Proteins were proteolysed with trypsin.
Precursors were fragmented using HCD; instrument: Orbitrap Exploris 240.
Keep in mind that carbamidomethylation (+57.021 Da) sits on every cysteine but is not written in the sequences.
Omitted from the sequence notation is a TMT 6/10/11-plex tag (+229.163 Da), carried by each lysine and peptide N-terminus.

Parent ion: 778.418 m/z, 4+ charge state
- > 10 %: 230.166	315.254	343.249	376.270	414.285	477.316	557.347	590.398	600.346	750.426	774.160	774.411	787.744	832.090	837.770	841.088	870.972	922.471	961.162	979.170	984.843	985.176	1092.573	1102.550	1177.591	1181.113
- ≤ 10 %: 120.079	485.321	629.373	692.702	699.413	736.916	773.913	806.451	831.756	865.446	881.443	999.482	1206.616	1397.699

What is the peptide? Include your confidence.
1) LAADVGKGSSQREFNGLGDCLTK | firm, 99%

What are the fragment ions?
y1 = 376.27 | y2 = 477.32 | y3 = 590.40 | y4 = 750.43 | y5 = 865.45 | y6 = 922.47 | y8 = 1092.57 | y9 = 1206.62 | y16++ = 999.48 | y19+++ = 837.77 | b1 = 343.25 | b2 = 414.29 | b3 = 485.32 | b4 = 600.35 | b5 = 699.41 | b7++ = 557.35 | b9++ = 629.37 | b11++ = 736.92 | b16+++ = 692.70 | b19++ = 1181.11 | b19+++ = 787.74 | b20+++ = 841.09 | b12-NH3++ = 806.45 | b13-NH3++ = 870.97 | a1 = 315.25 | precursor-H2O++++ = 773.91 | precursor-NH3++++ = 774.16 | immonium F = 120.08 | intact tag = 230.17 | precursor-NH3++++ iso1 = 774.41

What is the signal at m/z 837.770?
Peak m/z 837.770 -> y19+++: the last 19 residues (VGKGSSQREFNGLGDCLTK), charge 3+.

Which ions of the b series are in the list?
b1, b2, b3, b4, b5, b7, b9, b11, b16, b19 and b20.

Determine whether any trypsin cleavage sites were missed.
Cleavage was missed after K7 and R12, for a total of 2.